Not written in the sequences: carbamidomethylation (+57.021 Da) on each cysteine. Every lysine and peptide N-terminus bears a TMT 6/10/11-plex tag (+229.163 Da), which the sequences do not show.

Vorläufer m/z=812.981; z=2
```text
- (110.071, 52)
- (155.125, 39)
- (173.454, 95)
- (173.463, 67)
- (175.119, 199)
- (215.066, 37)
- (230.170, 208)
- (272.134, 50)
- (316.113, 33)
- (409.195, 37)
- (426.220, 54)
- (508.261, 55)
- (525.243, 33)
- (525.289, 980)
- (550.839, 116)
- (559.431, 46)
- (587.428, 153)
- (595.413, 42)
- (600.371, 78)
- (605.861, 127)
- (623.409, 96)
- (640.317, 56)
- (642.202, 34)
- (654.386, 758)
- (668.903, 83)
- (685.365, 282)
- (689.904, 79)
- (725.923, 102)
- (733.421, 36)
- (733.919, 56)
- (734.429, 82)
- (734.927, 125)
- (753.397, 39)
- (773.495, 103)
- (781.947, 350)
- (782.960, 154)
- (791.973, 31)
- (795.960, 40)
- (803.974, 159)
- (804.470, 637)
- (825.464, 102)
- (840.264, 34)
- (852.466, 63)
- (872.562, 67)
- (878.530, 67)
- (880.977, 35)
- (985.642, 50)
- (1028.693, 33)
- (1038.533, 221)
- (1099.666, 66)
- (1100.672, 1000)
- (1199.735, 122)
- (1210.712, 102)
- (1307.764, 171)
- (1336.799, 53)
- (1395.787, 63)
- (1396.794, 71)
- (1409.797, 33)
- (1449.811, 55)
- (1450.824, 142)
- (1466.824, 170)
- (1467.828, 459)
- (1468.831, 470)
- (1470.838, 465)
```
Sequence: KGEVIDVHNR
ID confidence: 0.99
Calculated monoisotopic mass: 1623.9462 Da
Taxon: Homo sapiens
Order not fixed by the main ion series: G2-E3
Peak assignments: 175.119 (y1) | 426.220 (y3) | 525.289 (y4) | 640.317 (y5) | 753.397 (y6) | 852.466 (y7) | 1038.533 (y9) | 587.428 (b1) | 773.495 (b3) | 872.562 (b4) | 985.642 (b5) | 1100.672 (b6) | 550.839 (b6++) | 1199.735 (b7) | 600.371 (b7++) | 1336.799 (b8) | 668.903 (b8++) | 725.923 (b9++) | 272.134 (y2-NH3) | 409.195 (y3-NH3) | 508.261 (y4-NH3) | 559.431 (a1) | 803.974 (precursor-H2O++) | 804.470 (precursor-NH3++) | 110.071 (imm(H)) | 230.170 (cleaved tag)

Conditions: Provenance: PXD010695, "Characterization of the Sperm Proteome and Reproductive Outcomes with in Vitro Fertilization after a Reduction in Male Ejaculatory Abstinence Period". The biological material was derived from Homo sapiens. Digestion protease: trypsin. MS instrument: Orbitrap Fusion | fragmentation: HCD.